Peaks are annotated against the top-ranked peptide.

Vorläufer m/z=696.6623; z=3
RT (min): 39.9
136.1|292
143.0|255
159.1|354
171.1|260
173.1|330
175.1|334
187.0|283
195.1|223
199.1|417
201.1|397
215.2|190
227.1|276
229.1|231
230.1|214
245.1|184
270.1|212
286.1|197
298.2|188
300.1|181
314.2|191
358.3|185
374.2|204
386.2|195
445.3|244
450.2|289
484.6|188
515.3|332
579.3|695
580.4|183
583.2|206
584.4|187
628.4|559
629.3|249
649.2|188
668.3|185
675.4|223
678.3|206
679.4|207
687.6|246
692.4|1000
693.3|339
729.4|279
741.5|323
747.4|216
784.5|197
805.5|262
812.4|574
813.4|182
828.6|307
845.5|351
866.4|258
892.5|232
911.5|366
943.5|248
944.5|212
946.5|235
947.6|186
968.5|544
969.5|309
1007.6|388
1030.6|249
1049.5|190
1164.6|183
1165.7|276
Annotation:
imm Y	136.1
y1	175.1
b3-H2O	298.2
b4	445.3
y3	450.2
y4	579.3
y4 iso1	580.4
b6	649.2
y5	692.4
y5 iso1	693.3
y6	805.5
b7	812.4
b7 iso1	813.4
y7	892.5
b8	911.5
b9	968.5
b9 iso1	969.5
y8	1007.6
Potential peptides:
1. APM[+15.9949]EFGYVGIDSILEQM[+15.9949]R (0.99)
Modified residues: oxidation on M3 and oxidation on M17
Error: -2.5 ppm
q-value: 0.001
Protein's organism: Mus musculus
Neutral mass: 2086.965 Da
Order taken from the database: A1-E4, F5-G6, Q16-M17

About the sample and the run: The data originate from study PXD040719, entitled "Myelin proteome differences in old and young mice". Origin (species): Mus musculus. The study asks how the peripheral nerve myelin proteome changes with ageing in mice. Myelin fractions were isolated from pooled sciatic nerves of young (2-3 months) and old (18 months) mice, with three pools per age, and analysed by label-free proteomics. Experimental condition: strain: C57BL/6J; material: sciatic nerve myelin fraction (pooled nerves); extract: myelin isolated by sucrose gradient ultracentrifugation. Proteins were proteolysed with trypsin. Run on Orbitrap Fusion Lumos, fragmented with HCD. Fragment m/z values are accurate only to about 0.5.